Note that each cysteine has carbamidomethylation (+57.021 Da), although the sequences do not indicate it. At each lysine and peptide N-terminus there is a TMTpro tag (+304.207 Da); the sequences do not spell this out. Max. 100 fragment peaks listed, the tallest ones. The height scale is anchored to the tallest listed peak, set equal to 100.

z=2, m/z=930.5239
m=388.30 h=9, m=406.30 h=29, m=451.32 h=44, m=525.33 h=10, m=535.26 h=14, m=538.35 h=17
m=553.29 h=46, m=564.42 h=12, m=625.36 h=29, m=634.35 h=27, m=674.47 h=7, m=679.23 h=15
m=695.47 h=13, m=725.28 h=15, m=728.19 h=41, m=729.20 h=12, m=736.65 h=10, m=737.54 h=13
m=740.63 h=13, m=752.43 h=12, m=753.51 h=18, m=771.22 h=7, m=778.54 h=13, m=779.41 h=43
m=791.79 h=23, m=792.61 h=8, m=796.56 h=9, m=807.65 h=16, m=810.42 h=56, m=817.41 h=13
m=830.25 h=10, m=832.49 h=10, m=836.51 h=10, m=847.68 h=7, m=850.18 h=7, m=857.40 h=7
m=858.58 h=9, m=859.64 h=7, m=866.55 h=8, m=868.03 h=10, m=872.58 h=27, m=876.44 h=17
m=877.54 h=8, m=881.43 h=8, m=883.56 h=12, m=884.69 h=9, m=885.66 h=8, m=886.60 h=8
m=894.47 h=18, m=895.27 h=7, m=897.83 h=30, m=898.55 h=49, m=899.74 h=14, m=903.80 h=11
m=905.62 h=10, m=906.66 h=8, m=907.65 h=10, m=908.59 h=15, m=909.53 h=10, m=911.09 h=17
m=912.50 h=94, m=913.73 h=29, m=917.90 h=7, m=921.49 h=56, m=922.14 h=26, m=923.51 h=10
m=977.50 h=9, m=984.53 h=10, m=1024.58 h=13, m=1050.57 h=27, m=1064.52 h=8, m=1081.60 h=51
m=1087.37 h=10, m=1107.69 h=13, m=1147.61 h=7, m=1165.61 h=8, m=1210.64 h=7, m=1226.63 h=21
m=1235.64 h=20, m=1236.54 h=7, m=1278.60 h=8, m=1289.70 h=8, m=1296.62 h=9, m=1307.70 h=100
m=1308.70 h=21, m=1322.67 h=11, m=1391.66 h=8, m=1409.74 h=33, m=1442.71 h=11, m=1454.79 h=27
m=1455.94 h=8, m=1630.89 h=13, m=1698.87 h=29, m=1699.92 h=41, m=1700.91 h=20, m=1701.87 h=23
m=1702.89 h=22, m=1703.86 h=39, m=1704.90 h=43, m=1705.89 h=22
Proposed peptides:
  TFPEGTLGQSSK, 99%
Modifications: only the fixed ones
Molecular formula: C70[13C]14H136N16[15N]4O26
Precursor mass error: +2.5 ppm
Backbone bonds with an ion: 11 of 11
Protein match: GRB2-associated binding protein 1 (Gab1, A0ABK0M2Z7)
Protein positions: 349-360
Organism: Rattus norvegicus
Residues whose order the peaks leave open: none
Ion assignments:
451.32 y(1)
538.35 y(2)
625.36 y(3)
753.51 y(4)
810.42 y(5)
923.51 y(6)
1024.58 y(7)
1081.60 y(8)
1210.64 y(9)
1307.70 y(10)
1454.79 y(11)
728.19 y(11)²⁺
406.30 b(1)
553.29 b(2)
779.41 b(4)
836.51 b(5)
1050.57 b(7)
1107.69 b(8)
1235.64 b(9)
1322.67 b(10)
1409.74 b(11)
1064.52 y(8)-NH3
1289.70 y(10)-H2O
535.26 b(2)-H2O
1391.66 b(11)-H2O
525.33 a(2)
921.49 precursor-H2O²⁺
1236.54 b(9) 13C
1308.70 y(10) 13C
1455.94 y(11) 13C

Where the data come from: organism=Rattus norvegicus. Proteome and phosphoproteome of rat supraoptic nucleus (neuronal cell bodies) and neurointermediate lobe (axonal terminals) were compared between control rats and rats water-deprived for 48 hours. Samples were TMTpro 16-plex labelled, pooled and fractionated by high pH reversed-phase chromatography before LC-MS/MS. The sample: strain: Sprague Dawley; material: supraoptic nucleus (neuronal cell bodies); group: treatments mixed within TMT plex: control and 48 h water deprivation; fraction: 12. Proteins were proteolysed with trypsin. Acquisition: CID on Orbitrap Fusion Lumos. Fragments were measured at unit resolution, so match them within 0.5 m/z.